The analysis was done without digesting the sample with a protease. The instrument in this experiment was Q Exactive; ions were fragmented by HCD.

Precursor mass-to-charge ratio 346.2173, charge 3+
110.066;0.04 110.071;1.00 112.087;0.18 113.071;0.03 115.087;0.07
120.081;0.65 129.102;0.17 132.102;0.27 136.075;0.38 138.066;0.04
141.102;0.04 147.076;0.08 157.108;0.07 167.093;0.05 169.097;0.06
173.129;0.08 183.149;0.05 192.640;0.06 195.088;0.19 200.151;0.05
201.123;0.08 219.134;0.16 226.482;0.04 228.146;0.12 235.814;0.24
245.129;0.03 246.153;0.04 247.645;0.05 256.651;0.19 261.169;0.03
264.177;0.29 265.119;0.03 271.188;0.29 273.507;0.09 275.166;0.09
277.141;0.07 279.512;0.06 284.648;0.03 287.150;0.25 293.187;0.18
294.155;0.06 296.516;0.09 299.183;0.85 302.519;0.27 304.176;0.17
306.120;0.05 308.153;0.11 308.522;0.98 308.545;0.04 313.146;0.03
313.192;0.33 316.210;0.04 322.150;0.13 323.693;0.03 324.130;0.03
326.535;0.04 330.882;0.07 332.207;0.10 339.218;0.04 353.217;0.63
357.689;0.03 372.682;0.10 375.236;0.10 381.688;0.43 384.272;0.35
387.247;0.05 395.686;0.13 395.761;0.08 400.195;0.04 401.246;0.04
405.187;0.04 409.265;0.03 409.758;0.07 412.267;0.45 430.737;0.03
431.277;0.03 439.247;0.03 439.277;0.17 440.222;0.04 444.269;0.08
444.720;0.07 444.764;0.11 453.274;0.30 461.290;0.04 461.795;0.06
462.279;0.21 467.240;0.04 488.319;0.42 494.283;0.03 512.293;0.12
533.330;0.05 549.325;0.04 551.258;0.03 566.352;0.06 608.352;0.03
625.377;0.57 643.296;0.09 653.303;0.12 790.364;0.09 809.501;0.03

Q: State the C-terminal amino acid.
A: Residue: leucine or isoleucine (L/I).

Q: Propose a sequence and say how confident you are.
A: RAAIHRISL (near certain, 99%)

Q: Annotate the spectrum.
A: imm H = 110.071; imm R-NH3 = 112.087; y1 = 132.102; a2 = 200.151; y2-H2O = 201.123; y2 = 219.134; b2 = 228.146; a3 = 271.188; b5++ = 275.166; b3 = 299.183; y5++ = 313.192; b6++ = 353.217; a4 = 384.272; b7-NH3++ = 401.246; b7++ = 409.758; b4 = 412.267; b8-H2O++ = 444.269; b8-NH3++ = 444.764; b8++ = 453.274; y4 = 488.319; int(HRIS) = 494.283; b5 = 549.325; y5-NH3 = 608.352; y5 = 625.377; y7 = 809.501